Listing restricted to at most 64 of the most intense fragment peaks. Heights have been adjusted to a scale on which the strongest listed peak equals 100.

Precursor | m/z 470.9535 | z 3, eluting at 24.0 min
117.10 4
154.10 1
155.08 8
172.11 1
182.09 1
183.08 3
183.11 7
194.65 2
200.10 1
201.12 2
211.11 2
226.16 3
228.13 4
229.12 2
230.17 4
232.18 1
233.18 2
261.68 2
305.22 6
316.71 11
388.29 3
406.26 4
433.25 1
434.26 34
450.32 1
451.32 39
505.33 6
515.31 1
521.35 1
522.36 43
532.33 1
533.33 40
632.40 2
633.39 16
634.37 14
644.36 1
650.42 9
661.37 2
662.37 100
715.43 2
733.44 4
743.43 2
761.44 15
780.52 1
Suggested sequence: [TMTpro]-EVEVQAK[TMTpro]
How sure: confident, 99%
PTMs: a TMTpro tag on the N-terminus and a TMTpro tag on K7
Elemental formula: C50[13C]14H109N11[15N]4O19
Calculated monoisotopic mass: 1409.8375 Da
Precursor error: +0.8 ppm
Share of listed intensity explained: 86%
Organism: Homo sapiens
Order taken from the database: none
Peak annotations:
y1 451.32
y1 2+ 226.16
y2 522.36
y2 2+ 261.68
y3 650.42
b1 434.26
b2 533.33
b3 662.37
b4 761.44
y3-H2O 632.40
y3-NH3 633.39
b2-H2O 515.31
b3-H2O 644.36
b4-H2O 743.43
a1 406.26
a2 505.33
a3 634.37
a4 733.44
QA-CO internal 172.11
QA internal 200.10
VE-CO internal 201.12
VE-H2O internal 211.11
VQ internal 228.13
VE internal 229.12
cleaved tag 305.22

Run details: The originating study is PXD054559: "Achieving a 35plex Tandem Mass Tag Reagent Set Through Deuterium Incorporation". Taxonomy: Homo sapiens. Cell lysis in 8 M urea/EPPS, reduction (TCEP), alkylation (iodoacetamide), chloroform-methanol precipitation, Lys-C/trypsin digestion, TMTpro/TMTproD labelling with bridge channel, pooling, Sep-Pak desalting; Orbitrap Exploris 480 / Eclipse LC-MS/MS. Sample details: material: cells. Protease for the digest: trypsin. The technique used to fragment the peptides was HCD.